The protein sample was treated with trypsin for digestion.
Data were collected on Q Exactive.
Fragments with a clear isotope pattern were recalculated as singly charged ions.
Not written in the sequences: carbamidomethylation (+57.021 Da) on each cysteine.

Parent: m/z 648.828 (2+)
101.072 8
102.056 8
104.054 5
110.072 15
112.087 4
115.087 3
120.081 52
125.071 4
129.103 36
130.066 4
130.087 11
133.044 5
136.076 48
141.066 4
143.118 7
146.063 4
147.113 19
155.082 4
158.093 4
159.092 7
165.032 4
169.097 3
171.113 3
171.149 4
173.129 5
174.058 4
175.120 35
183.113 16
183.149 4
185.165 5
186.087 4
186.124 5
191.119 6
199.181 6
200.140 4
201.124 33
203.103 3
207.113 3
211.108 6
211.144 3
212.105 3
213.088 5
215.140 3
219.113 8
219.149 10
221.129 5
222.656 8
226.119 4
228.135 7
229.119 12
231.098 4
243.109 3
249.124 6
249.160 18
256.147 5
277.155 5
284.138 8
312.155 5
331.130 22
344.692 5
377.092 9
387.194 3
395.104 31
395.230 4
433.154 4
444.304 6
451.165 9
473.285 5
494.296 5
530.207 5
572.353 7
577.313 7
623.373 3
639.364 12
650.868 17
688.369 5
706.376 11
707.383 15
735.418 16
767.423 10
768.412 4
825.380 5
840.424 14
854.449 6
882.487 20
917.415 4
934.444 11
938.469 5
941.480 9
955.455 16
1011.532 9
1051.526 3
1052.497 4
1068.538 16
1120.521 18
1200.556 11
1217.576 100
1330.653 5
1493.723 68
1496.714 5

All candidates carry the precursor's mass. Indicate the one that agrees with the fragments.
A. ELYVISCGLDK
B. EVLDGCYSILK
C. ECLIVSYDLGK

B, which is EVLDGCYSILK. Totals of matched b and y ions: 1 for A, 6 for B and 1 for C.

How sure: 0.99
Identified fragments: 102.056 = a1, 129.103 = y1-18, 130.087 = y1-17, 133.044 = imm. C(cam), 136.076 = imm. Y, 147.113 = y1, 201.124 = a2, 211.108 = b2-18, 229.119 = b2, 623.373 = y5, 840.424 = y7, 955.455 = y8, 1051.526 = y9-17, 1068.538 = y9